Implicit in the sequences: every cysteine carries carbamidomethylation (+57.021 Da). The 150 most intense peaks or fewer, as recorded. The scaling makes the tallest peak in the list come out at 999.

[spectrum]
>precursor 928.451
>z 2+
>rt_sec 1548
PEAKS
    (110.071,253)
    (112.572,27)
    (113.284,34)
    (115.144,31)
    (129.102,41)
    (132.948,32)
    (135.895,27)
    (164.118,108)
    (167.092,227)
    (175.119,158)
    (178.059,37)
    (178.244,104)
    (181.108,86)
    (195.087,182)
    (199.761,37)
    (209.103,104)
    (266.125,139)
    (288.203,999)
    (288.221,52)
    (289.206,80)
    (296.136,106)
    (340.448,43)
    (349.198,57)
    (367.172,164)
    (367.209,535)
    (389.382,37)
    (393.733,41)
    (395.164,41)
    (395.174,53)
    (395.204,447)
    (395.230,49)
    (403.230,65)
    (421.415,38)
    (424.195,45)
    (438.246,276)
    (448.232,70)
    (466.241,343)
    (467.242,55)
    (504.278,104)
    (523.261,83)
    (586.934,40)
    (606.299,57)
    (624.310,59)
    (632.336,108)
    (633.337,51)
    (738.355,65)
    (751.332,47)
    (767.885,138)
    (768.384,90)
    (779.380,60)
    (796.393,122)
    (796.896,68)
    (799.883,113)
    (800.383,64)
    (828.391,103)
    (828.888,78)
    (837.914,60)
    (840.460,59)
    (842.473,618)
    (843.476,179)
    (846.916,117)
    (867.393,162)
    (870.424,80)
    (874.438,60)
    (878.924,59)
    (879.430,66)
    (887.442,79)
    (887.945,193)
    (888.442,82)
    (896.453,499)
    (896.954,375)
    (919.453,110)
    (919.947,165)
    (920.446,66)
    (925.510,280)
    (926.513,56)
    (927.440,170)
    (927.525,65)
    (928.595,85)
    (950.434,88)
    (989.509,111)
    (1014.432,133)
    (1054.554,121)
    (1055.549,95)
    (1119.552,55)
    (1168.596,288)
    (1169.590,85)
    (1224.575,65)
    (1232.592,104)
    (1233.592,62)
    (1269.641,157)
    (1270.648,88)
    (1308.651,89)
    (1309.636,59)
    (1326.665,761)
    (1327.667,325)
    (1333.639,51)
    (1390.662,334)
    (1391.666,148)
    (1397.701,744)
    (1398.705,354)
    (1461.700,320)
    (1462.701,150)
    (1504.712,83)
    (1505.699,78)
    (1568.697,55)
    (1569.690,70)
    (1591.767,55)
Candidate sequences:
* VTGHAGTNEM(ox)PLQTDLR, secure
Modified residues: oxidation on M10
Molecular formula: C76H126N24O28S
Neutral mass: 1854.887 Da
Order taken from the database: P11-L12
Fragment ions: [(110.071, "imm. H"), (167.092, "internal-GH-CO"), (175.119, "y1"), (181.108, "internal-HA-CO"), (195.087, "internal-GH"), (209.103, "internal-HA"), (266.125, "internal-GHA"), (288.203, "y2"), (289.206, "y2 isotope"), (296.136, "internal-TGH"), (367.172, "internal-TGHA"), (367.209, "a4"), (395.204, "b4"), (403.230, "y3"), (438.246, "a5"), (448.232, "b5-H2O"), (466.241, "b5"), (467.242, "b5 isotope"), (504.278, "y4"), (523.261, "b6"), (606.299, "b7-H2O"), (624.310, "b7"), (632.336, "y5"), (633.337, "y5 isotope"), (738.355, "b8"), (767.885, "y14-CH4SO++"), (768.384, "y14-CH4SO++ isotope"), (796.393, "y15-CH4SO++"), (796.896, "y15-CH4SO++ isotope"), (799.883, "y14++"), (800.383, "y14++ isotope"), (828.391, "y15++"), (828.888, "y15++ isotope"), (842.473, "y7"), (843.476, "y7 isotope"), (846.916, "y16-CH4SO++"), (867.393, "b9"), (878.924, "y16++"), (879.430, "y16++ isotope"), (896.453, "parent-CH4SO++"), (896.954, "parent-CH4SO++ isotope"), (919.453, "parent-H2O++"), (919.947, "parent-NH3++"), (920.446, "parent-NH3++ isotope"), (925.510, "y8-CH4SO"), (926.513, "y8-CH4SO isotope"), (950.434, "b10-CH4SO"), (989.509, "y8"), (1014.432, "b10"), (1054.554, "y9-CH4SO"), (1055.549, "y9-CH4SO isotope"), (1168.596, "y10-CH4SO"), (1169.590, "y10-CH4SO isotope"), (1224.575, "b12"), (1232.592, "y10"), (1233.592, "y10 isotope"), (1269.641, "y11-CH4SO"), (1270.648, "y11-CH4SO isotope"), (1326.665, "y12-CH4SO"), (1327.667, "y12-CH4SO isotope"), (1333.639, "y11"), (1390.662, "y12"), (1391.666, "y12 isotope"), (1397.701, "y13-CH4SO"), (1398.705, "y13-CH4SO isotope"), (1461.700, "y13"), (1462.701, "y13 isotope"), (1504.712, "b15-CH4SO"), (1568.697, "b15"), (1569.690, "b15 isotope")]

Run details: The sample originates from Prevotella intermedia ATCC 25611 = DSM 20706. Anaerobic culture 24 h; membrane, vesicle and culture fluid fractions; partial TFMS deglycosylation; SDS-PAGE into 12 gel segments, in-gel trypsin digestion; nanoLC-MS/MS on Orbitrap Fusion Lumos with FAIMS (-25/-45 V), HCD and targeted CID. The sample: strain: ATCC 25611; medium: brain-heart infusion and tryptic soy broth with hemin, vitamin K and cysteine; time: 24 h growth. Digestion of the proteins employed trypsin. Analysis was carried out on Orbitrap Fusion Lumos.